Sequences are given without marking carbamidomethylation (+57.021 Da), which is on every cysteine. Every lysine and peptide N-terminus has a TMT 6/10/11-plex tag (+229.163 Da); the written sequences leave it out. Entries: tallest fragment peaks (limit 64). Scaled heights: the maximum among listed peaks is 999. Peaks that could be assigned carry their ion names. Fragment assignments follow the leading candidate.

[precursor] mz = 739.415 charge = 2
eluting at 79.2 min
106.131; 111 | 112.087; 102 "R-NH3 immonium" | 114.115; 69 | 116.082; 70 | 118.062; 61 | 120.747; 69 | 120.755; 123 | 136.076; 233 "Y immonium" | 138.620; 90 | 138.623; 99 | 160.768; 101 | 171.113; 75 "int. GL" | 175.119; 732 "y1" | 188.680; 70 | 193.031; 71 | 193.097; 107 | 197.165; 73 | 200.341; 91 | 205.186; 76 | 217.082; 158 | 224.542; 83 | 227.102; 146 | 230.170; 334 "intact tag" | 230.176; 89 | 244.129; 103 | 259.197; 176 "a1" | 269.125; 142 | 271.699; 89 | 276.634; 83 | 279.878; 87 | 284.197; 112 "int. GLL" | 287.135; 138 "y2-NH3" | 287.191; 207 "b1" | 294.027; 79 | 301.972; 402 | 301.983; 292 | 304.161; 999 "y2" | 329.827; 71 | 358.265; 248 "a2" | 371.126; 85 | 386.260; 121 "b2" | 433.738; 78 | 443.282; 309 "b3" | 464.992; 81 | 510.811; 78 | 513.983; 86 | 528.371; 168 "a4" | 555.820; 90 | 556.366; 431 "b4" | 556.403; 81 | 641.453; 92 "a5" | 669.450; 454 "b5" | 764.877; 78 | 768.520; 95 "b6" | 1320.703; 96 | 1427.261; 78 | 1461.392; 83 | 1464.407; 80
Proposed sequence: GVGLLVAGYDER (confidence 99%)
Modified residues: only the fixed ones | Formula: C63[13C]4H109N16[15N]O20 | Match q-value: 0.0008 | Measured neutral mass: 1476.815 Da

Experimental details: The sample material stems from Drosophila melanogaster. EdU pulse (about 10 min) or thymidine chase (30 min), formaldehyde fixation, click biotinylation, streptavidin capture; trypsin digestion, TMT10plex labelling, MudPIT LC-MS/MS on Exploris 480 (embryos) or Q Exactive HF (S2 cells), Proteome Discoverer search results. Sample conditions: material: whole embryos; time: 3-5 h after egg laying (post-MZT); extract: iPOND streptavidin pull-down of EdU-labelled nascent chromatin; multiplexed conditions: EdU pulse and thymidine chase replicates. Protease: trypsin. Spectra were acquired by HCD fragmentation.